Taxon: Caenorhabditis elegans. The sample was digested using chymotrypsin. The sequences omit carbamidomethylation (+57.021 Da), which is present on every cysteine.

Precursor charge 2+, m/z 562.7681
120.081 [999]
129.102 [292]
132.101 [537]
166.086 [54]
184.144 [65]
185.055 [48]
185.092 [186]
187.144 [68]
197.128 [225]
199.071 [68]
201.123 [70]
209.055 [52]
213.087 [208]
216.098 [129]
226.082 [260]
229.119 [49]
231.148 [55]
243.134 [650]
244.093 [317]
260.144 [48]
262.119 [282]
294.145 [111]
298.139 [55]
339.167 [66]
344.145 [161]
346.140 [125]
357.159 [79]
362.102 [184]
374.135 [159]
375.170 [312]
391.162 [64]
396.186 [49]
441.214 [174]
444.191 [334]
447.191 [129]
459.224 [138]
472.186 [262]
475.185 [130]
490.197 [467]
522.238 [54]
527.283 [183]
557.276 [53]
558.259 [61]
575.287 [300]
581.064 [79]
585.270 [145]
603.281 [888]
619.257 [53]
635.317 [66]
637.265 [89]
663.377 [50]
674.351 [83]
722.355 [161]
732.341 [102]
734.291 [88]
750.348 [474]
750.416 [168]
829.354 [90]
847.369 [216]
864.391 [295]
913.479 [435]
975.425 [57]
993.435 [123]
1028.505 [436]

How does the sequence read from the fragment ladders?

Precursor neutral mass is 1123.522 Da (m/z 562.7681, charge state 2+).

b series, read from the N-terminus, beginning at a proton (1.007):
b2 260.144: +259.137 = maybe K + M; order not shown
b3 375.170: +115.026 = D
b4 490.197: +115.027 = D
b5 603.281: +113.084 = L/I
b6 750.348: +147.067 = F
b7 864.391: +114.043 = N
b8 993.435: +129.044 = E
Gap from the last b ion to MH+ - H2O: 113.08 = L/I

Sequence with mass gaps: [259.137 Da]DDLFNEL. Any L could be I.

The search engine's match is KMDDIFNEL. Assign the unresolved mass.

259.137: KM, 259.135 by calculation
The whole peptide comes to 1123.522 Da, against 1123.522 measured.

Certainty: 0.99
Fragment matches:
m/z 132.10: y1
m/z 260.14: b2
m/z 375.17: b3
m/z 490.20: b4
m/z 603.28: b5
m/z 750.35: b6
m/z 864.39: b7
m/z 993.44: b8
m/z 243.13: y2-H2O
m/z 357.16: b3-H2O
m/z 472.19: b4-H2O
m/z 585.27: b5-H2O
m/z 732.34: b6-H2O
m/z 847.37: b7-NH3
m/z 975.43: b8-H2O
m/z 575.29: a5
m/z 722.36: a6
m/z 201.12: internal DI-CO
m/z 216.10: internal NE-CO
m/z 226.08: internal NE-H2O
m/z 229.12: internal DI
m/z 244.09: internal NE
m/z 262.12: internal FN
m/z 344.15: internal DDI
m/z 362.10: internal MDD
m/z 391.16: internal FNE
m/z 475.19: internal MDDI
m/z 120.08: imm. F